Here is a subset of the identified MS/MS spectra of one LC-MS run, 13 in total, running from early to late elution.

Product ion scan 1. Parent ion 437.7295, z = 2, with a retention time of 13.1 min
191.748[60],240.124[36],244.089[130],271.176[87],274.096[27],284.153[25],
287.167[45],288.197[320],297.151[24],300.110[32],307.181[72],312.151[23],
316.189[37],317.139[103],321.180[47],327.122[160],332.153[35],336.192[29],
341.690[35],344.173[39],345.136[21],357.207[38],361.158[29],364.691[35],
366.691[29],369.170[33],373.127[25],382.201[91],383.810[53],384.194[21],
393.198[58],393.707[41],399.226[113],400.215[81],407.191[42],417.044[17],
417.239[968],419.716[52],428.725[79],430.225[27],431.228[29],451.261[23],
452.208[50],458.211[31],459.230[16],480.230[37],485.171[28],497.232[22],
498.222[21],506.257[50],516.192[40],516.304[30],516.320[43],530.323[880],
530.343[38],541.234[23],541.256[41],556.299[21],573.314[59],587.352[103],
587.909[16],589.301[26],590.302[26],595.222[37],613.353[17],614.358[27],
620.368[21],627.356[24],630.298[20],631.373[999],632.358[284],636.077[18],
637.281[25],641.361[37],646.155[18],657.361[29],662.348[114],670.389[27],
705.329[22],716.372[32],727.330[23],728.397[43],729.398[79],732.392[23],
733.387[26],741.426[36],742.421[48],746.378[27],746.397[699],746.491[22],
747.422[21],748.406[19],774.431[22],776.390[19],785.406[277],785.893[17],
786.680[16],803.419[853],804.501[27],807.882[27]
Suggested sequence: AGDTIEIR (prob. 0.99)
Calculated monoisotopic mass: 873.4556 Da; Mass error: -12.7 ppm
Fragment ions: y2 = 288.197, y3 = 417.239, y4 = 530.323, y5 = 631.373, y5++ = 316.189, y6 = 746.397, y7 = 803.419, b3 = 244.089, b4 = 345.136, y2-NH3 = 271.176, y3-H2O = 399.226, y3-NH3 = 400.215, y5-H2O = 613.353, y5-H2O++ = 307.181, y6-H2O++ = 364.691, y7-H2O = 785.406, b4-H2O = 327.122, a4 = 317.139, precursor-H2O++ = 428.725

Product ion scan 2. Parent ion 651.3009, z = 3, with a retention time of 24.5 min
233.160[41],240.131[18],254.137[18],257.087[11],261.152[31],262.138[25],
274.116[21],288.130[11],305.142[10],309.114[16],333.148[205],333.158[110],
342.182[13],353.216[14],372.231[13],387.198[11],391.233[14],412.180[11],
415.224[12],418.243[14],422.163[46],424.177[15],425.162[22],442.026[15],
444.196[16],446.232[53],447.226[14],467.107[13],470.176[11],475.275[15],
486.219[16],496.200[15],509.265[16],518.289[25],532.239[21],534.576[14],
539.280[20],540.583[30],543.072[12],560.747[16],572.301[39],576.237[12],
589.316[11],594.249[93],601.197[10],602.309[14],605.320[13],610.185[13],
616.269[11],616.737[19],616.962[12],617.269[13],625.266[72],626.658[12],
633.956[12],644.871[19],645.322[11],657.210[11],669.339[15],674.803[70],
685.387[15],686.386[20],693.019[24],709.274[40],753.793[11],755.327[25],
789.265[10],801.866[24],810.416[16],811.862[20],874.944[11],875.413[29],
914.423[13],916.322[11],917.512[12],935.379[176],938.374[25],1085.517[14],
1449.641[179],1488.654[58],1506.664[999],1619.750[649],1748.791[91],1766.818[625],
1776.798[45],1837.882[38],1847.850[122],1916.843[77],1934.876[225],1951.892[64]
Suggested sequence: NAFIGTVEGKPEDTAC[+57.0215]DK (prob. 0.99)
Calculated monoisotopic mass: 1950.8993 Da; Mass error: -9.4 ppm
Fragment ions: y2 = 262.138, y3 = 422.163, y5 = 594.249, y6 = 709.274, y8 = 935.379, y9++ = 532.239, y10++ = 560.747, y11++ = 625.266, y12++ = 674.803, y13 = 1449.641, y14 = 1506.664, y15 = 1619.750, y16 = 1766.818, y17 = 1837.882, b3 = 333.158, b4 = 446.232, b10++ = 509.265, y5-H2O = 576.237, y11-H2O++ = 616.269, y14-H2O = 1488.654, y15-NH3++ = 801.866, y16-H2O = 1748.791, y16-NH3++ = 875.413, a4 = 418.243, precursor = 1951.892

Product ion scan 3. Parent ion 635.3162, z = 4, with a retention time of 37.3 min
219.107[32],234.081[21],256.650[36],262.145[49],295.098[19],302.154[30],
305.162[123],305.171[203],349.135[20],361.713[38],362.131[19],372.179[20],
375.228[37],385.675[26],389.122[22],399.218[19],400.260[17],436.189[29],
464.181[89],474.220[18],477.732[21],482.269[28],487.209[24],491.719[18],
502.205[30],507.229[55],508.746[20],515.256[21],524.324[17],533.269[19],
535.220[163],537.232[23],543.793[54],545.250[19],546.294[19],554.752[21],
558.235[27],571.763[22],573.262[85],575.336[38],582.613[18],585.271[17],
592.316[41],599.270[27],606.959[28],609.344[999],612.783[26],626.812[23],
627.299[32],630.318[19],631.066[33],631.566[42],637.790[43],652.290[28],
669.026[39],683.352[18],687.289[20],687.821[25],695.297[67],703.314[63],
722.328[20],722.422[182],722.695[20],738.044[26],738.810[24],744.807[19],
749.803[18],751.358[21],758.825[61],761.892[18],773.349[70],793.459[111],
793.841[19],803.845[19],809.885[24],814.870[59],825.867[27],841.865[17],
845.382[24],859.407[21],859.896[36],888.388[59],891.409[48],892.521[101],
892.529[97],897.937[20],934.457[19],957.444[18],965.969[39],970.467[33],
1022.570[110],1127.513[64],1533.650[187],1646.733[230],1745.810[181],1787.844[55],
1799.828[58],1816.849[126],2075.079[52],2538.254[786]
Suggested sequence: [-17.0265]-QNTHAPAANKEEDSGIVAIPHLSR (prob. 0.99)
Calculated monoisotopic mass: 2537.2623 Da; Mass error: -10.5 ppm
Fragment ions: y2 = 262.145, y3 = 375.228, y4++ = 256.650, y5 = 609.344, y5++ = 305.171, y6 = 722.422, y6++ = 361.713, y7 = 793.459, y8 = 892.529, y11++ = 575.336, y14++ = 761.892, y20 = 2075.079, y21+++ = 738.044, b4 = 464.181, b5 = 535.220, b7 = 703.314, b9 = 888.388, b10++ = 508.746, b11++ = 573.262, b12++ = 637.790, b13++ = 695.297, b14++ = 738.810, b15 = 1533.650, b16 = 1646.733, b17 = 1745.810, b17+++ = 582.613, b18 = 1816.849, y5-NH3 = 592.316, b9-NH3++ = 436.189, b11-H2O = 1127.513, b15-NH3++ = 758.825, b16-H2O++ = 814.870, b18-NH3 = 1799.828, a5 = 507.229, precursor-NH3++++ = 631.066, precursor = 2538.254, internal PAANK = 482.269

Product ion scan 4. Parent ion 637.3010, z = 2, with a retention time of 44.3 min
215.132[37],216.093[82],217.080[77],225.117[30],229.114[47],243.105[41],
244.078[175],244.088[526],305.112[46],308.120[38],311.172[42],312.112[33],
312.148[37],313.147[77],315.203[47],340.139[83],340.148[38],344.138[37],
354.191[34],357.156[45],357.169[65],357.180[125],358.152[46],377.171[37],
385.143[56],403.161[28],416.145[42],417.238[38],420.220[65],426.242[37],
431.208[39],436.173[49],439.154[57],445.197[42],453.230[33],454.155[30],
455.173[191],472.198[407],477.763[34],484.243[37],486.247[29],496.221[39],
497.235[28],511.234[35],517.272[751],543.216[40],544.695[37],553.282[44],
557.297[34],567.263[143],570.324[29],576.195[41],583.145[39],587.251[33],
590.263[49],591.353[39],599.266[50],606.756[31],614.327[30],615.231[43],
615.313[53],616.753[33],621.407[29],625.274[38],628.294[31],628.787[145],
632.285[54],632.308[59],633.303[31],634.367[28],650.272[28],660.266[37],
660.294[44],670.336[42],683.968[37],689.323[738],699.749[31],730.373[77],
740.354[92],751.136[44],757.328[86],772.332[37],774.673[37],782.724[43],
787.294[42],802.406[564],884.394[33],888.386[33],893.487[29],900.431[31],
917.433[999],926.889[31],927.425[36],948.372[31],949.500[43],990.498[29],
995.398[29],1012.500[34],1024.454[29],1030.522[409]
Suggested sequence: NELDLGDPSWK (prob. 0.99)
Calculated monoisotopic mass: 1272.5986 Da; Mass error: -8.8 ppm
Fragment ions: y3 = 420.220, y4 = 517.272, y5 = 632.308, y6 = 689.323, y7 = 802.406, y8 = 917.433, y9 = 1030.522, b2 = 244.088, b3 = 357.180, b4 = 472.198, b7 = 757.328, y9-H2O = 1012.500, b3-NH3 = 340.148, b4-NH3 = 455.173, b6-NH3 = 625.274, precursor-H2O++ = 628.294, precursor-NH3++ = 628.787

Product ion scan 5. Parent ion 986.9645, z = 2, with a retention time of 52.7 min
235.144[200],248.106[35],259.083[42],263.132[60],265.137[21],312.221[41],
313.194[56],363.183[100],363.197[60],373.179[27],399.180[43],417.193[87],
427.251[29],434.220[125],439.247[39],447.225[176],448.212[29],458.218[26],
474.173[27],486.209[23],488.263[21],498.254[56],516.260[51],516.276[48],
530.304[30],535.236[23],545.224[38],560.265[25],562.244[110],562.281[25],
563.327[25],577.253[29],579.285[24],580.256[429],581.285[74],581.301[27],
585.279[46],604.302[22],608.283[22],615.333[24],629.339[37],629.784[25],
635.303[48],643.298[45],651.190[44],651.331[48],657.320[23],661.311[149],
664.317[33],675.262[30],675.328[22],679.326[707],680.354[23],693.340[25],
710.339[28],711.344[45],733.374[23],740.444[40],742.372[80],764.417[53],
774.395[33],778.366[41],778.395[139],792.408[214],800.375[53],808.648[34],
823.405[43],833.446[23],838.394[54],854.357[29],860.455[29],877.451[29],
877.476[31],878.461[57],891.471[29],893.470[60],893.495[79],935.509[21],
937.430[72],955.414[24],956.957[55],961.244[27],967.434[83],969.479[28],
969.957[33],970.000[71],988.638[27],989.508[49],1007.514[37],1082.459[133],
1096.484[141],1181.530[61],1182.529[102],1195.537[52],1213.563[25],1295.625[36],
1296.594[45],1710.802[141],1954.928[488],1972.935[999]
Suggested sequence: VYTTEVVVEDQEFAESK (prob. 0.98)
Calculated monoisotopic mass: 1971.9313 Da; Mass error: -8.5 ppm
Fragment ions: y3 = 363.183, y4 = 434.220, y5 = 581.285, y6 = 710.339, y7 = 838.394, y9 = 1082.459, y10 = 1181.530, y15 = 1710.802, y16++ = 937.430, b2 = 263.132, b6 = 693.340, b7 = 792.408, b8 = 891.471, y4-NH3 = 417.193, b4-H2O = 447.225, b6-H2O = 675.328, b7-H2O = 774.395, a2 = 235.144, a7 = 764.417, precursor = 1972.935, internal EVVV = 427.251

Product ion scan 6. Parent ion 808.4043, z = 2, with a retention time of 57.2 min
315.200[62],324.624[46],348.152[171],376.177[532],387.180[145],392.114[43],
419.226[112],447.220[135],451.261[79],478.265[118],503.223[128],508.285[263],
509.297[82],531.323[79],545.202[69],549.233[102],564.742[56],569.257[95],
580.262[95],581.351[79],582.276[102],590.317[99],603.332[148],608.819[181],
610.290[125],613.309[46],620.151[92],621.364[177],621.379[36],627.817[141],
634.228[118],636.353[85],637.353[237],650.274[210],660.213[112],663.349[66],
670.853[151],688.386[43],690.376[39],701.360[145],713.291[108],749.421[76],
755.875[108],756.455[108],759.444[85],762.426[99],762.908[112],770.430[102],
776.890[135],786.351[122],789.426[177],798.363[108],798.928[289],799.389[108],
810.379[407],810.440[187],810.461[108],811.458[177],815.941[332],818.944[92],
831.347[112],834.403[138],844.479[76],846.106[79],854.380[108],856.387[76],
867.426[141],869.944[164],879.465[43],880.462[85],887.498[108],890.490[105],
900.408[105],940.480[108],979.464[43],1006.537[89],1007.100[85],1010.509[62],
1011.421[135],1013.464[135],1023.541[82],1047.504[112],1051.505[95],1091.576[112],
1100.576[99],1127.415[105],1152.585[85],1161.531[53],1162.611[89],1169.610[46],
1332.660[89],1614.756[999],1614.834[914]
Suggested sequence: AFEVYQEQIGYLR (prob. 0.90)
Calculated monoisotopic mass: 1614.8042 Da; Mass error: -6.3 ppm
Fragment ions: y3 = 451.261, y4 = 508.285, y5 = 621.379, y6 = 749.421, y8 = 1006.537, y9 = 1169.610, b3 = 348.152, b4 = 447.220, b5 = 610.290, y9-NH3 = 1152.585, a4 = 419.226, precursor-H2O++ = 799.389

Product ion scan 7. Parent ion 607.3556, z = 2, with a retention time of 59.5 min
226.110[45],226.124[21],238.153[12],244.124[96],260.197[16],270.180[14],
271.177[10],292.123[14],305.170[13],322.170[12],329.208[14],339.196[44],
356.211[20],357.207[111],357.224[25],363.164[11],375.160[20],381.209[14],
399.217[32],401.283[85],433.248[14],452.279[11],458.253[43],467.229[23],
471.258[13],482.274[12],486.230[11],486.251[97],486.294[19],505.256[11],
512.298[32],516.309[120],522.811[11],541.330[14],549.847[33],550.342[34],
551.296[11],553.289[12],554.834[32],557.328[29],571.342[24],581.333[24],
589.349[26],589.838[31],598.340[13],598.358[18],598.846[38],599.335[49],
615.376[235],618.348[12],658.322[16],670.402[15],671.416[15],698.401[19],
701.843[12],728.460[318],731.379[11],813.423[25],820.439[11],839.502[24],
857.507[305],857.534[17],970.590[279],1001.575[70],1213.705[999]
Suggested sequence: DKLELVDILR (prob. 0.99)
Calculated monoisotopic mass: 1212.7078 Da; Mass error: -9.2 ppm
Fragment ions: y3 = 401.283, y4 = 516.309, y5 = 615.376, y6 = 728.460, y7 = 857.507, y8 = 970.590, y9++ = 549.847, b2 = 244.124, b3 = 357.207, b4 = 486.251, b5 = 599.335, b6 = 698.401, b7 = 813.423, y2-NH3 = 271.177, y7-H2O = 839.502, y9-NH3++ = 541.330, b3-H2O = 339.196, a4 = 458.253, a5 = 571.342, a6 = 670.402, precursor-H2O++ = 598.358, precursor-NH3++ = 598.846, precursor = 1213.705

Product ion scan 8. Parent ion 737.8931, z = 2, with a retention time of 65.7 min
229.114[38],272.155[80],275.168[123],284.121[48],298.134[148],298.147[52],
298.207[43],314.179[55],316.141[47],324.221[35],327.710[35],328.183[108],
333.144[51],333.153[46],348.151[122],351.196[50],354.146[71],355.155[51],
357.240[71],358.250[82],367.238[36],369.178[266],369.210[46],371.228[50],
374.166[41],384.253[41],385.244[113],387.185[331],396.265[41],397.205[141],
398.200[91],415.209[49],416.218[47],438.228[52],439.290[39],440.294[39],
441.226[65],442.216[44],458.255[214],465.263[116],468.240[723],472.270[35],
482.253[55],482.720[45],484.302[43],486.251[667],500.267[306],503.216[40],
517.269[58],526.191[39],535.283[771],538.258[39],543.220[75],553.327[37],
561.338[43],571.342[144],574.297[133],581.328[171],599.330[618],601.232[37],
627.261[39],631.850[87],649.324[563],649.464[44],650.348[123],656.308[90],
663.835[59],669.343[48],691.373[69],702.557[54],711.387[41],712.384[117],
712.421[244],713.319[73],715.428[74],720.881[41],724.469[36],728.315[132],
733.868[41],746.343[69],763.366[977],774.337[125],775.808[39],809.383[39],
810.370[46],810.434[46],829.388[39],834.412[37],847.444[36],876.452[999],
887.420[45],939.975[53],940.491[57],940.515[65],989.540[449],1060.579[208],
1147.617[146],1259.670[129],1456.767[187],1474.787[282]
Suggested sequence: VDLSAILNNPYAGK (prob. 0.99)
Calculated monoisotopic mass: 1473.7827 Da; Mass error: -7.5 ppm
Fragment ions: y3 = 275.168, y4 = 438.228, y5 = 535.283, y6 = 649.324, y7 = 763.366, y8 = 876.452, y9 = 989.540, y10 = 1060.579, y11 = 1147.617, y11++ = 574.297, b3 = 328.183, b4 = 415.209, b5 = 486.251, b6 = 599.330, b7 = 712.421, b9 = 940.515, y7-NH3 = 746.343, b4-H2O = 397.205, b5-H2O = 468.240, b6-H2O = 581.328, a5 = 458.255, a6 = 571.342, internal LSAI = 385.244, internal DLSA = 387.185

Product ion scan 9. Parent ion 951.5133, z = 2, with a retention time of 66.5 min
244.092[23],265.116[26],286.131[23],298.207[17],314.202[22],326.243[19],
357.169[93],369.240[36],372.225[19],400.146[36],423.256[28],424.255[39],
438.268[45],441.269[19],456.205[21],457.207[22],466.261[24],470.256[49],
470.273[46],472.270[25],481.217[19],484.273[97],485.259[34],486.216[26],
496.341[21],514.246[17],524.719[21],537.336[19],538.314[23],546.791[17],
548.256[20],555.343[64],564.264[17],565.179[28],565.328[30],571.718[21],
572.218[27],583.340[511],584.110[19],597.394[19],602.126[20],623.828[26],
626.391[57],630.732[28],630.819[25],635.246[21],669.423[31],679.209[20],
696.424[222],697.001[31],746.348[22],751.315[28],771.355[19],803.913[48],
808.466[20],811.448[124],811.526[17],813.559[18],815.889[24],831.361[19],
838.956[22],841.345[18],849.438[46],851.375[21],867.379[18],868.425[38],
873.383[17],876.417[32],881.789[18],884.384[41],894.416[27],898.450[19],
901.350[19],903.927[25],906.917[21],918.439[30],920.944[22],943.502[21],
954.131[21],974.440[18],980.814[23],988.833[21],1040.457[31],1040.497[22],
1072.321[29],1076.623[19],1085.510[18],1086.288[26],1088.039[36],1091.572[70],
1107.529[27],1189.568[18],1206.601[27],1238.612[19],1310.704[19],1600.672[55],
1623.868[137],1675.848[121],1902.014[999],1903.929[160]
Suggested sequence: LLAADVIDPADGQTVLYK (prob. 0.90)
Calculated monoisotopic mass: 1901.0146 Da; Mass error: -1.3 ppm
Fragment ions: y3 = 423.256, y7 = 808.466, y10 = 1091.572, y11 = 1206.601, y16 = 1675.848, b3 = 298.207, b4 = 369.240, b5 = 484.273, b6 = 583.340, b7 = 696.424, b8 = 811.448, y11-NH3 = 1189.568, b5-H2O = 466.261, b6-H2O = 565.328, a6 = 555.343, precursor = 1902.014, internal ADG = 244.092

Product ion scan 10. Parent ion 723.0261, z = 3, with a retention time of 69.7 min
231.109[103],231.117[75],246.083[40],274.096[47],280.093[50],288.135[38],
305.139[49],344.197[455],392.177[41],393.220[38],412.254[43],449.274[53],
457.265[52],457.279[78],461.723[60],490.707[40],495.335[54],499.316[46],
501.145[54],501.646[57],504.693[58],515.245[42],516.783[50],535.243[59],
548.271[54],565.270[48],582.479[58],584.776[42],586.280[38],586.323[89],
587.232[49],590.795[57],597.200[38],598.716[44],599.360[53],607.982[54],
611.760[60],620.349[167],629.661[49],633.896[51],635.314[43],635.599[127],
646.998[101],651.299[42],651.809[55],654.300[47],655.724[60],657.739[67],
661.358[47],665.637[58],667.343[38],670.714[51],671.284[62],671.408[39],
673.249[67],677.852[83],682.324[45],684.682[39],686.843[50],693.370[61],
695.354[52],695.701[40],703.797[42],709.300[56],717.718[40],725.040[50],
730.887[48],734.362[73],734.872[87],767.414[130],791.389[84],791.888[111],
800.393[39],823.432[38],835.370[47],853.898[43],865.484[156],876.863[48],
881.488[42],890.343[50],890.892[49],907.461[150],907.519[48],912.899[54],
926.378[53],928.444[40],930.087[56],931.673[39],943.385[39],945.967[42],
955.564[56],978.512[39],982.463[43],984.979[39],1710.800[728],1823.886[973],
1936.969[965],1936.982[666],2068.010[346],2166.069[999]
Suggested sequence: VMLIENDDENKVFNIAFR (prob. 0.99)
Calculated monoisotopic mass: 2166.0779 Da; Mass error: -9.9 ppm
Fragment ions: y3 = 393.220, y5 = 620.349, y6 = 767.414, y12++ = 734.362, y13++ = 791.389, y14 = 1710.800, y15 = 1823.886, y16 = 1936.982, y17 = 2068.010, b2 = 231.117, b3 = 344.197, b4 = 457.279, b5 = 586.323, b11++ = 651.299, y13++ isotope = 791.888

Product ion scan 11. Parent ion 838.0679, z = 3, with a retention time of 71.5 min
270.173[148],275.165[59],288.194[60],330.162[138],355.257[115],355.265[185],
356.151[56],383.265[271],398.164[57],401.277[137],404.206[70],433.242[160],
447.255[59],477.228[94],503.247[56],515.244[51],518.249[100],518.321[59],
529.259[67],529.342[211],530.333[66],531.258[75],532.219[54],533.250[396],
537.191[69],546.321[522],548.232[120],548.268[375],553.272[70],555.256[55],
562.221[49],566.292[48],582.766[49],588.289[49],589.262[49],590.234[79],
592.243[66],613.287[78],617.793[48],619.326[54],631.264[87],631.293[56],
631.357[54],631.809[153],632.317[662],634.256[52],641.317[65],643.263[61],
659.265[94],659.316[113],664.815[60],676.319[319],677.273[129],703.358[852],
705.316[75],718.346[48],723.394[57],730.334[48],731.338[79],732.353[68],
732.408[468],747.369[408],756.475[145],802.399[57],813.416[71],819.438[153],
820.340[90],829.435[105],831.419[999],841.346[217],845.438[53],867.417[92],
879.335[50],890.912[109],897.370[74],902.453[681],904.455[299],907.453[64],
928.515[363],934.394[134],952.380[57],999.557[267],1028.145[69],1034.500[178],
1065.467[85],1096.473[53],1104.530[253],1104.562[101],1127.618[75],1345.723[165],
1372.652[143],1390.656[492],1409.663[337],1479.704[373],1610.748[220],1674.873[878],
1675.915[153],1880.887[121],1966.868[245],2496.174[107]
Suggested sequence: VGIIYWSSTGNTEAMAQAVEEGAK (prob. 0.90)
Calculated monoisotopic mass: 2511.1952 Da; Mass error: -5.3 ppm
Fragment ions: y3 = 275.165, y4 = 404.206, y5 = 533.250, y6 = 632.317, y7 = 703.358, y8 = 831.419, y9 = 902.453, y11 = 1104.530, y18++ = 890.912, y19 = 1966.868, y20++ = 1065.467, b4 = 383.265, b5 = 546.321, b6 = 732.408, b7 = 819.438, b14 = 1479.704, b15 = 1610.748, b18 = 1880.887, y5-H2O = 515.244, y8-H2O = 813.416, b13-H2O = 1390.656, internal GIIY = 447.255

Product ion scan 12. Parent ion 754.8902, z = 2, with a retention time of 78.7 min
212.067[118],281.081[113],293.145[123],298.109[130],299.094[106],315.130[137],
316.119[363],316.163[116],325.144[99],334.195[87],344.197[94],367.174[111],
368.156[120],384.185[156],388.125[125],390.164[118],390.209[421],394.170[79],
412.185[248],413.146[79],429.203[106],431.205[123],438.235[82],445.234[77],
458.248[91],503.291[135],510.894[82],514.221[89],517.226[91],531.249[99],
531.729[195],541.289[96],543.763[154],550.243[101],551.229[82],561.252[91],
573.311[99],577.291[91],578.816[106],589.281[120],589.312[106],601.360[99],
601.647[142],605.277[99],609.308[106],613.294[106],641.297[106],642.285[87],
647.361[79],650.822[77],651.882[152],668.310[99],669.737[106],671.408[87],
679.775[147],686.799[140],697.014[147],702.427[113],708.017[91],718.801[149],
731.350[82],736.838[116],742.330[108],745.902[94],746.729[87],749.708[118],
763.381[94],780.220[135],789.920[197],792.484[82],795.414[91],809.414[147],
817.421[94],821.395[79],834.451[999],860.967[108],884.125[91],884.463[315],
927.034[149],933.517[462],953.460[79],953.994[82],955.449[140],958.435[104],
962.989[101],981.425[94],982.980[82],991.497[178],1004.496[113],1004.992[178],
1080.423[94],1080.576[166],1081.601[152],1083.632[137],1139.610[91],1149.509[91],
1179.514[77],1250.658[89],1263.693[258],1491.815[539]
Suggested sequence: NNSLFVSPFIGWK (prob. 0.99)
Calculated monoisotopic mass: 1507.7823 Da; Mass error: -10.9 ppm
Fragment ions: y3 = 390.209, y4 = 503.291, y7 = 834.451, y8 = 933.517, y9 = 1080.576, b3 = 316.119, b4 = 429.203, y2-NH3 = 316.163, y7-NH3 = 817.421, y8-H2O++ = 458.248, b2-NH3 = 212.067, b3-H2O = 298.109, b3-NH3 = 299.094, b4-NH3 = 412.185

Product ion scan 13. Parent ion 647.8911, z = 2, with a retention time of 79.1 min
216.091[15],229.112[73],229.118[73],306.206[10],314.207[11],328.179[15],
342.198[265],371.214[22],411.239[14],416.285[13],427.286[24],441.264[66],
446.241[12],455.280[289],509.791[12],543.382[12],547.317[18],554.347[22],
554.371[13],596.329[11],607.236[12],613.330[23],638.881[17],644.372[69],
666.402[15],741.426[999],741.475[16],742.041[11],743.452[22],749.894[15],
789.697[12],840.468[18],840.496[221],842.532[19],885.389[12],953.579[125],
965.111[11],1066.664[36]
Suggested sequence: DIILVPPMIGVK (prob. 0.99)
Calculated monoisotopic mass: 1293.7730 Da; Mass error: -4.2 ppm
Fragment ions: y4 = 416.285, y5 = 547.317, y6 = 644.372, y7 = 741.426, y7++ = 371.214, y8 = 840.496, y9 = 953.579, y10 = 1066.664, b2 = 229.118, b3 = 342.198, b4 = 455.280, b5 = 554.347, a3 = 314.207, a4 = 427.286, precursor-H2O++ = 638.881

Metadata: Cleavage enzyme: trypsin.